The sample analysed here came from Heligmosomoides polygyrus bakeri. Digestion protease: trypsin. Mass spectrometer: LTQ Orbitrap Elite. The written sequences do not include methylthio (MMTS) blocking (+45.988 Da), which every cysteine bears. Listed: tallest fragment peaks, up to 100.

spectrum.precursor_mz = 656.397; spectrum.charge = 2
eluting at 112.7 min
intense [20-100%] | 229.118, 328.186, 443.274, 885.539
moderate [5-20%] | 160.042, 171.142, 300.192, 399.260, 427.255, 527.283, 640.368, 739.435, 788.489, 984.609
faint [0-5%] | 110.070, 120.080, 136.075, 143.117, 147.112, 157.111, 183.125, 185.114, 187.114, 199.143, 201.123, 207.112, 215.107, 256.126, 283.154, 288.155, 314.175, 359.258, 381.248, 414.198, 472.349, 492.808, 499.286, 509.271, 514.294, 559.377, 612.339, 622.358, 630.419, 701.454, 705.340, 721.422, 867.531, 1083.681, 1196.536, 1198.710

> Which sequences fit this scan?
IDVVPSAASLLVK [confident]

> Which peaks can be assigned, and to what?
147.11: y1 | 199.14: VV internal | 201.12: a2 | 229.12: b2 | 300.19: a3 | 328.19: b3 | 399.26: a4 | 414.20: PSAAS internal | 427.26: b4 | 443.27: y9^2 | 472.35: y4 | 492.81: y10^2 | 527.28: PSAASL internal | 559.38: y5 | 630.42: y6 | 701.45: y7 | 788.49: y8 | 867.53: y9-H2O | 885.54: y9 | 984.61: y10 | 1083.68: y11 | 1198.71: y12

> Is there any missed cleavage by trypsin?
No missed cleavages.